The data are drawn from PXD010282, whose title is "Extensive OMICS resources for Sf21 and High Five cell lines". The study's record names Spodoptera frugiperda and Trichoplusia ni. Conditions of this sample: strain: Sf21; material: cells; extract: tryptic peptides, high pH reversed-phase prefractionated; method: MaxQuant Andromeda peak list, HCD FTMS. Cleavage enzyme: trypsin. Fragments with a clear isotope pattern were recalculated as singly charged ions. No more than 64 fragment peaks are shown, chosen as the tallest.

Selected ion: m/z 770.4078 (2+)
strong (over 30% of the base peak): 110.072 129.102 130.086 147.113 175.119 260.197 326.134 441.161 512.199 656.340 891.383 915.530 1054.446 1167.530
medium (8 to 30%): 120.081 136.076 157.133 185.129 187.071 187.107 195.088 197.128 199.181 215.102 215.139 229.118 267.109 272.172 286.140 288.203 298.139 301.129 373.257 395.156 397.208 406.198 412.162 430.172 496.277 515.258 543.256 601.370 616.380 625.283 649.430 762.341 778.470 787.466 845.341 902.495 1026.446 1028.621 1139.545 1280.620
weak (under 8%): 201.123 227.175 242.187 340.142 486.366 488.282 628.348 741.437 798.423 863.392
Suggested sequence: (pyro)-QDVDAIHEYLLLK
P(correct): 99%
Mods: cyclisation to pyroglutamate on the N-terminus | Theoretical neutral mass: 1538.7981 Da | Mass error: +1.9 ppm | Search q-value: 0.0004 | Neutral mass: 1538.801 Da
Fragment assignments: [(110.072, "immonium H"), (129.102, "y1-H2O"), (130.086, "y1-NH3"), (136.076, "immonium Y"), (147.113, "y1"), (157.133, "int(AI-CO)"), (185.129, "int(AI)"), (187.071, "int(DA)"), (187.107, "int(DV-CO)"), (199.181, "int(LL-CO)"), (215.102, "int(DV)"), (227.175, "int(LL)"), (242.187, "y2-H2O"), (260.197, "y2"), (267.109, "int(HE)"), (286.140, "int(VDA)"), (298.139, "a3"), (326.134, "b3"), (406.198, "int(EYL)"), (412.162, "int(HEY-H2O)"), (430.172, "int(HEY)"), (441.161, "b4"), (486.366, "y4"), (512.199, "b5"), (543.256, "int(IHEY)"), (625.283, "b6"), (649.430, "y5"), (762.341, "b7"), (778.470, "y6"), (863.392, "a8"), (891.383, "b8"), (915.530, "y7"), (1026.446, "a9"), (1028.621, "y8"), (1054.446, "b9"), (1167.530, "b10"), (1280.620, "b11")]